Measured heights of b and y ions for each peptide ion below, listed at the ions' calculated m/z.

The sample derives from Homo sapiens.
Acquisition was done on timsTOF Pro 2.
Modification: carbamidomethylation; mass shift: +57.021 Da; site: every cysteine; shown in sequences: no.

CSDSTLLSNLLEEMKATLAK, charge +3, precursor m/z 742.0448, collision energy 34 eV
218.150; 1.000 y(2)
248.070; 0.380 b(2)
316.211; 0.620 y(6)^2+
331.234; 0.605 y(3)
363.097; 0.352 b(3)
432.282; 0.620 y(4)
503.319; 0.380 y(5)
510.773; 0.549 y(9)^2+
623.857; 0.648 y(11)^2+
631.414; 0.296 y(6)
664.261; 0.380 b(6)
680.879; 0.380 y(12)^2+
724.395; 0.887 y(13)^2+
762.454; 0.549 y(7)
777.345; 0.282 b(7)
780.937; 0.789 y(14)^2+
837.479; 0.352 y(15)^2+
864.377; 0.141 b(8)
888.003; 0.169 y(16)^2+
891.497; 0.352 y(8)
931.519; 0.845 y(17)^2+
989.032; 0.324 y(18)^2+
1020.539; 0.155 y(9)
1032.548; 0.591 y(19)^2+
1091.504; 0.549 b(10)
1133.623; 0.521 y(10)
1246.708; 0.479 y(11)
1673.951; 0.704 y(15)

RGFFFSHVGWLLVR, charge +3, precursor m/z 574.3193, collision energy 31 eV
361.198; 0.124 b(3)
387.271; 0.371 y(3)
440.217; 0.573 b(7)^2+
490.295; 0.798 y(8)^2+
500.355; 0.876 y(4)
508.267; 0.652 b(4)
518.262; 1.000 b(9)^2+
533.811; 0.259 y(9)^2+
655.335; 0.494 b(5)
686.435; 0.517 y(5)
724.385; 0.540 b(12)^2+
742.367; 0.135 b(6)
743.456; 0.225 y(6)
842.525; 0.135 y(7)
879.426; 0.135 b(7)
979.584; 0.337 y(8)

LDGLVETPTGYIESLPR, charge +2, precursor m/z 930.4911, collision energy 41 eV
272.172; 0.088 y(2)
286.140; 0.552 b(3)
385.256; 0.184 y(3)
399.224; 0.500 b(4)
472.288; 0.092 y(4)
498.292; 0.344 b(5)
601.330; 0.348 y(5)
627.335; 0.248 b(6)
714.414; 0.088 y(6)
728.383; 0.336 b(7)
877.478; 0.188 y(7)
926.483; 0.296 b(9)
934.499; 0.192 y(8)
983.504; 0.152 b(10)
1035.547; 0.060 y(9)
1132.600; 1.000 y(10)
1233.647; 0.212 y(11)
1362.690; 0.312 y(12)
1461.758; 0.100 y(13)

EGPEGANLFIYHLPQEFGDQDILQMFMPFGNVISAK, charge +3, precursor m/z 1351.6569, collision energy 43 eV
688.399; 0.480 y(7)
932.520; 1.000 y(9)
1063.560; 0.420 y(10)
1122.024; 0.620 b(20)^2+
1441.711; 0.580 b(13)
1495.705; 0.740 b(26)^2+
1561.225; 0.660 b(27)^2+

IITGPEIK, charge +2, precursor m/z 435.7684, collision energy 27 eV
389.239; 0.446 y(3)
486.292; 0.386 y(4)
543.314; 0.356 y(5)
611.340; 0.287 b(6)
644.361; 1.000 y(6)
757.445; 0.386 y(7)